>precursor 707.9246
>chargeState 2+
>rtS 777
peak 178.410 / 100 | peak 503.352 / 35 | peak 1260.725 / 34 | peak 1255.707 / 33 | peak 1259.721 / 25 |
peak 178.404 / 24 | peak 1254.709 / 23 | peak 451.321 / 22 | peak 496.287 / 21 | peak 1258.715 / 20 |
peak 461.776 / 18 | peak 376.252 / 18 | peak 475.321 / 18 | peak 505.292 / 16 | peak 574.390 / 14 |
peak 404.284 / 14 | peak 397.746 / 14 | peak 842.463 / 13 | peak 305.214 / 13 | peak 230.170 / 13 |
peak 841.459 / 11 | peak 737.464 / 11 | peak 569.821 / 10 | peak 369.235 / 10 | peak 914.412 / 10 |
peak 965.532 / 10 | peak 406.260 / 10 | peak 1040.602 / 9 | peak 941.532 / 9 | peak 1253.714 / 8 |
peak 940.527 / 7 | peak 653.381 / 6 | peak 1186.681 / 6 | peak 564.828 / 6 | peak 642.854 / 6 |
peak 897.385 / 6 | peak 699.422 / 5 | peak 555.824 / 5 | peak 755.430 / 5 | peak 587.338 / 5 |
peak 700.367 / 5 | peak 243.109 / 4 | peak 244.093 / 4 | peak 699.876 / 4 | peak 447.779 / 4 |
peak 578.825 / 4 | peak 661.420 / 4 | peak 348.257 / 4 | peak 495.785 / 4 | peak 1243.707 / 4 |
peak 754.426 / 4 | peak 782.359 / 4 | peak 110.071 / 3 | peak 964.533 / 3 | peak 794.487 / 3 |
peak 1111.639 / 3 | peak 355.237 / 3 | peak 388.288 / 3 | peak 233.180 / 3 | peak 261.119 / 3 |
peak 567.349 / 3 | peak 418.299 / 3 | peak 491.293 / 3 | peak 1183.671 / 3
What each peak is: 305.214 [whole tag] | 348.257 [a1] | 376.252 [b1] | 451.321 [y1] | 475.321 [b2] | 574.390 [b3] | 653.381 [y3] | 661.420 [b4] | 754.426 [y4] | 841.459 [y5] | 940.527 [y6] | 964.533 [b7]
Top candidate: (+304.21)-AVVSTSDK(+304.21) (0.99)
Modifications: a TMTpro tag on the N-terminus and a TMTpro tag on K8
Monoisotopic mass: 1413.8324 Da
Precursor error: +1.6 ppm
Bonds covered: 6 of 7
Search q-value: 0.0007
Residues the ladder does not order: S6-D7

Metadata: Species: Homo sapiens. Sample details: strain: HCT116; material: cell lysate; extract: soluble fraction after 48-58 °C heat gradient; multiplexed treatments: water control, O-acetyl-ADP-ribose, ADP-ribose, nicotinamide, NAD, AMP (1 mM each). Digestion was done with trypsin. The fragmentation method was HCD, and the measurements were made on Orbitrap Fusion Lumos.